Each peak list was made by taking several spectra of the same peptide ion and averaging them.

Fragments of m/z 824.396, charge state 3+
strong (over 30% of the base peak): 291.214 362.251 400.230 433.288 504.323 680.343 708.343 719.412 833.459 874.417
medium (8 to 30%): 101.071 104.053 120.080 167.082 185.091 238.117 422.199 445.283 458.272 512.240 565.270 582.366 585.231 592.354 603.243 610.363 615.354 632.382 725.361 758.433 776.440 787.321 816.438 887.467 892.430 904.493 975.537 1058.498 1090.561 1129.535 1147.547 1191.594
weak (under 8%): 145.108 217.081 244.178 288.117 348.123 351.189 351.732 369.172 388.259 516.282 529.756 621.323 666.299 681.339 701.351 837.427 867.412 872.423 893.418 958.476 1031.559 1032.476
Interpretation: [iTRAQ4plex]-VSS[Phospho]PLPSPSAM[Oxidation]SDAANSQAAAK[iTRAQ4plex]
How sure: 80%
Lower-ranked matches: [iTRAQ4plex]-VS[Phospho]SPLPSPSAM[Oxidation]SDAANSQAAAK[iTRAQ4plex], probability 15%
Matched peaks (best match): 291.214: y1, 362.251: y2, 433.288: y3, 504.323: y4, 632.382: y5, 719.412: y6, 833.459: y7, 904.493: y8, 975.537: y9, 1090.561: y10, 244.178: b1, 708.343: b5, 892.430: b7, 1147.547: b10, 615.354: y5-NH3, 816.438: y7-NH3, 887.467: y8-NH3, 400.230: b3-H3PO4, 610.363: b5-H3PO4, 874.417: b7-H2O, 1058.498: b9-H2O, 1129.535: b10-H2O, 680.343: a5, 167.082: int. PS-H2O, 185.091: int. PS, 369.172: int. PSPS, 101.071: imm. Q, 104.053: imm. M, 145.108: whole tag, 681.339: a5 isotope, 893.418: b7 isotope

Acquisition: Source organism: Mus musculus. Peptide fragmentation: HCD.